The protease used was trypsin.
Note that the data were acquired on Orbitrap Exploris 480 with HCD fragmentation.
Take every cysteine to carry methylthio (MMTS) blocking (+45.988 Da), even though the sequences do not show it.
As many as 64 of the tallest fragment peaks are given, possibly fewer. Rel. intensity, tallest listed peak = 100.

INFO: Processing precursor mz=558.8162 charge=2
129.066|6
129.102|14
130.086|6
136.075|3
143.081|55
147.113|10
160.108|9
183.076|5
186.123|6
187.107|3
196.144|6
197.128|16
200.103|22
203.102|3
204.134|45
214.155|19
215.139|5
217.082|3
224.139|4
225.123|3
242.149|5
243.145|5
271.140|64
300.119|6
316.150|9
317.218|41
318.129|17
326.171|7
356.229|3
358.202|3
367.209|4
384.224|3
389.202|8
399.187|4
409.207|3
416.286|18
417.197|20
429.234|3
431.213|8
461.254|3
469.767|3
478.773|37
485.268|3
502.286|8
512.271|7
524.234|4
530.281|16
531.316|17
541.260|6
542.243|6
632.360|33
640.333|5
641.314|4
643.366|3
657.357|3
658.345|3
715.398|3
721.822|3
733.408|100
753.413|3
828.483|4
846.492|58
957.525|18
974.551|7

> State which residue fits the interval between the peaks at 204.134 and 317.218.
The residue matching the gap of 113.084 is leucine or isoleucine (L/I), residue mass 113.084.

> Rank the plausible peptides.
AAQITTDVLGK
ID confidence: 99%

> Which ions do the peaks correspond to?
y1+ (147.113), y2+ (204.134), y3+ (317.218), y4+ (416.286), y5+ (531.316), y6+ (632.360), y7+ (733.408), y7++ (367.209), y8+ (846.492), y9+ (974.551), b2+ (143.081), b3+ (271.140), b4+ (384.224), b5+ (485.268), y1-H2O+ (129.102), y1-NH3+ (130.086), y2-H2O+ (186.123), y2-NH3+ (187.107), y7-H2O+ (715.398), y7-H2O++ (358.202), y8-H2O+ (828.483), y9-NH3+ (957.525), y9-H2O++ (478.773), a3+ (243.145), a4+ (356.229), int(IT-H2O) (197.128), int(AQ) (200.103), int(TT) (203.102), int(QI-CO) (214.155), int(IT) (215.139), int(TD) (217.082), int(QI) (242.149), int(TTD-H2O) (300.119), int(TDV) (316.150), int(TTD) (318.129), int(TTDV) (417.197), int(TDVL) (429.234), int(ITTD) (431.213)

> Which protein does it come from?
Phosphoinositide phospholipase C (AXG93_1293s1010, A0A176WG03), residues 222 to 232 (other genes whose proteins hold it: 1).

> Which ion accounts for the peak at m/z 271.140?
The peak at m/z 271.140 comes from b3+, that is, the first 3 residues (AAQ), charge 1+.

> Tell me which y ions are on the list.
y1, y2, y3, y4, y5, y6, y7, y8 and y9.

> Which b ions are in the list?
b2, b3, b4 and b5.